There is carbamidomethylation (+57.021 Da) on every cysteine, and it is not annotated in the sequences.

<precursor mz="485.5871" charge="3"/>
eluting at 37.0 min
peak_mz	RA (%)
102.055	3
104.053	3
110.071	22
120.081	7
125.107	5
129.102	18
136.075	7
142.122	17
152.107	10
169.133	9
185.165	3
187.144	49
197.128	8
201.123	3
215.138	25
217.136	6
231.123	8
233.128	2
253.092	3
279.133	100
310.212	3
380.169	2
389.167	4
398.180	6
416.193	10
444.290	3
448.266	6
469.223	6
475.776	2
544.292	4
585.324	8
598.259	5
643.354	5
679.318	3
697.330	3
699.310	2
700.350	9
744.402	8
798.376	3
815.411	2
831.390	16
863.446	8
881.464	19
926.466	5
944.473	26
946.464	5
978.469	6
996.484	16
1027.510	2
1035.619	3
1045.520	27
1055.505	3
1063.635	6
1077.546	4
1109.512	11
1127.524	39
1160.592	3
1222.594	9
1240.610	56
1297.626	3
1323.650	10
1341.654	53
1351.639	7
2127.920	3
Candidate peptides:
1) LTIMDHTVKHPY [confident]
Precursor mass error: +0.5 ppm
Share of listed intensity explained: 65%
Bonds covered: 10 of 11
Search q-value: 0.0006
Source protein: Carboxypeptidase A1 (Cpa1, Q7TPZ8)
Protein positions: 408-419
Order taken from the database: P11-Y12
Annotated peaks:
279.133	y2 +PY
416.193	y3 +H
544.292	y4 +K
643.354	y5 +V
744.402	y6 +T
881.464	y7 +H
996.484	y8 +D
1127.524	y9 +M
1240.610	y10 +I
1341.654	y11 +T
215.138	b2 +LT
398.180	y3-H2O
863.446	y7-H2O
978.469	y8-H2O
1109.512	y9-H2O
1222.594	y10-H2O
1323.650	y11-H2O
197.128	b2-H2O
310.212	b3-H2O
187.144	a2
201.123	TV internal
253.092	DH internal
104.053	imm M
110.071	imm H
136.075	imm Y

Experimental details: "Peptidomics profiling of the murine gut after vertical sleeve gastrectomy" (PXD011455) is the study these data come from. The sample was prepared from Mus musculus. Sample details: extract: 80% acetonitrile supernatant, HLB solid phase extraction, reduced and alkylated peptides. Protease digestion: not performed. The experiment used Q Exactive as its mass spectrometer.